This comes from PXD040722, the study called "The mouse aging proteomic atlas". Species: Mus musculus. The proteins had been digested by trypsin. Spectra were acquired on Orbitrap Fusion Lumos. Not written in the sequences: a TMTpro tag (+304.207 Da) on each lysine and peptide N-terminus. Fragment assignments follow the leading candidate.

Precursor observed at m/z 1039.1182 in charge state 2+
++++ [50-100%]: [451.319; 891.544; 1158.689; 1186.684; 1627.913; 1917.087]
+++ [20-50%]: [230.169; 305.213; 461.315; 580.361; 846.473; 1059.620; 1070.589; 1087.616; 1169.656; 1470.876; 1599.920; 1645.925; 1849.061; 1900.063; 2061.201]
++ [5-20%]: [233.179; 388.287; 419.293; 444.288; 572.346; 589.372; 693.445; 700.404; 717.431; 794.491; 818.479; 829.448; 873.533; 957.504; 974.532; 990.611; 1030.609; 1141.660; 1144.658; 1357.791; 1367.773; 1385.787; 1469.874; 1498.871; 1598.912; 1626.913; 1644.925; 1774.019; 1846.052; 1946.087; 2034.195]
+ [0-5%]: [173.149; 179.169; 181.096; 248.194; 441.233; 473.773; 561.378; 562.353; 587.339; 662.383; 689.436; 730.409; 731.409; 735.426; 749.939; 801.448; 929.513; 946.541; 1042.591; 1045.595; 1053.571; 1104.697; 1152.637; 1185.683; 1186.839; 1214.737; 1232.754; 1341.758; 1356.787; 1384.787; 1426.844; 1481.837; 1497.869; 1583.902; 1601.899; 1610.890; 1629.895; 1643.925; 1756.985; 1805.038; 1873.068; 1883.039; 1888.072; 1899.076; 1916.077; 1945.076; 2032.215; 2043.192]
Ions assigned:
451.319 y(1)+
580.361 y(2)+
693.445 y(3)+
794.491 y(4)+
891.544 y(5)+
990.611 y(6)+
461.315 b(1)+
589.372 b(2)+
717.431 b(3)+
846.473 b(4)+
974.532 b(5)+
1087.616 b(6)+
1186.684 b(7)+
1384.787 b(9)+
1497.869 b(10)+
1626.913 b(11)+
562.353 y(2)-H2O+
873.533 y(5)-H2O+
1214.737 y(8)-NH3+
1598.912 y(11)-H2O+
572.346 b(2)-NH3+
700.404 b(3)-NH3+
829.448 b(4)-NH3+
957.504 b(5)-NH3+
1070.589 b(6)-NH3+
1169.656 b(7)-NH3+
561.378 a(2)+
689.436 a(3)+
818.479 a(4)+
946.541 a(5)+
1059.620 a(6)+
1158.689 a(7)+
1356.787 a(9)+
1469.874 a(10)+
1030.609 parent-NH3++
441.233 int PTLE
305.213 intact tag
Best candidate: RQQEQLVPTLEK
Est. probability: 0.99
Mods: only the fixed ones; Explained intensity: 52%; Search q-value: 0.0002; Taxon: Mus musculus; Observed mass: 2076.222 Da; Order taken from the database: none